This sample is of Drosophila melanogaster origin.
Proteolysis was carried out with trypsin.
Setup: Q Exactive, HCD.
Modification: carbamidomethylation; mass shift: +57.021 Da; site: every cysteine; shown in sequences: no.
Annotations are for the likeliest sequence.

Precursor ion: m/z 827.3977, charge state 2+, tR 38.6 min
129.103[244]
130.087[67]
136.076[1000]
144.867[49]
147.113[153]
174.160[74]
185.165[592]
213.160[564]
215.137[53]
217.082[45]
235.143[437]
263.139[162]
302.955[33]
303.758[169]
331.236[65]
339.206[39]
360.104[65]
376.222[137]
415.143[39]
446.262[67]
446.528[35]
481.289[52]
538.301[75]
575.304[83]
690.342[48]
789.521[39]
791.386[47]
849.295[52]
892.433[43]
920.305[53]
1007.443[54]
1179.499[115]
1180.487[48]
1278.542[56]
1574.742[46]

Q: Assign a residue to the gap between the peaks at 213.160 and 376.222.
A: Here the gap is 163.062, a match for tyrosine (Y) with its residue mass of 163.063.

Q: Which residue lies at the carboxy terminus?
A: It is lysine (K).

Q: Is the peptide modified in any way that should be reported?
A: No modification to report.

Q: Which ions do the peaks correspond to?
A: y1-H2O+ 129.103 | y1-NH3+ 130.087 | imm. Y 136.076 | y1+ 147.113 | a2+ 185.165 | b2+ 213.160 | internal DT 217.082 | internal VY-CO 235.143 | internal VY 263.139 | y3+ 331.236 | internal DED 360.104 | b3+ 376.222 | y4+ 446.262 | y5+ 575.304 | y6+ 690.342 | y7+ 791.386 | y8+ 892.433 | y9+ 1007.443 | y11+ 1179.499

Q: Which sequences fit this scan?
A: IVYVGDDTTDEDAIK (confidence 99%)

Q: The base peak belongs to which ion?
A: m/z 136.076 is due to imm. Y, that is, the immonium ion of tyrosine.

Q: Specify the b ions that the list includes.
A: b2 and b3.

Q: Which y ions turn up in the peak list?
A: y1, y3, y4, y5, y6, y7, y8, y9 and y11.

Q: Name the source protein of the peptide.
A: Trehalose 6-phosphate phosphatase (Tppl, Q9VM18), residues 214 to 228.